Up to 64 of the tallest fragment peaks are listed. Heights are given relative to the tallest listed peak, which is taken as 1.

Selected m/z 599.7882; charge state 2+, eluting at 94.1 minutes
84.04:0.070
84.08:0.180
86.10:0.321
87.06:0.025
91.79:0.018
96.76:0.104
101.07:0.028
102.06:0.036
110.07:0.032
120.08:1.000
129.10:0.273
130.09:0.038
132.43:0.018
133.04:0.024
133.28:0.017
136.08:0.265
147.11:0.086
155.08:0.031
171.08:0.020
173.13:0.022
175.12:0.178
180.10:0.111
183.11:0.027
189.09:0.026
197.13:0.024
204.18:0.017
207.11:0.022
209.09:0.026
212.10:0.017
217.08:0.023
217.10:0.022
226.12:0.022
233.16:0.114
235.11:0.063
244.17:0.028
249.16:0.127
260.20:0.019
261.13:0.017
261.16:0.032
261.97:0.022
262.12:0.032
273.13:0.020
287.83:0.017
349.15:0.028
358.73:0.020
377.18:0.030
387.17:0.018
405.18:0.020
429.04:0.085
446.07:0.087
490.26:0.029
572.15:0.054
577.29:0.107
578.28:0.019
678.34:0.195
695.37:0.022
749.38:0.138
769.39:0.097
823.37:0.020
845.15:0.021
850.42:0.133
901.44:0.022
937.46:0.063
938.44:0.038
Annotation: 175.12: y1, 377.18: y3, 490.26: y4, 577.29: y5, 678.34: y6, 749.38: y7, 850.42: y8, 937.46: y9, 262.12: b3, 349.15: b4, 87.06: a2, 171.08: internal-ST-H2O, 189.09: internal-ST, 207.11: internal-FS-CO, 217.10: internal-FS-H2O, 235.11: internal-FS, 86.10: immonium L/I, 120.08: immonium F
First choice: GGFSTATSISDR (prob. 0.99)
Formula: C49H79N15O20
Calculated monoisotopic mass: 1197.5626 Da
Precursor mass error: -0.6 ppm
Matched intensity: 50%
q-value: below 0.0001
Source protein: Uncharacterized protein (TRIADDRAFT_54404, B3RRX9)
Protein positions: 75-86
Residues the ladder does not order: G1-F3, S10-D11

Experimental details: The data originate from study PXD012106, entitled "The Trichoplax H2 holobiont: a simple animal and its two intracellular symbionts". The material is from Trichoplax sp. H2. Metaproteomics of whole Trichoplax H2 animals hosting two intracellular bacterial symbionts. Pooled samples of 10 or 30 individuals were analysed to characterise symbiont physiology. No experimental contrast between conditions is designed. Sample conditions: material: whole animals. The peptides result from digestion with trypsin. The peptide ions were fragmented by HCD; the mass spectrometer was Q Exactive.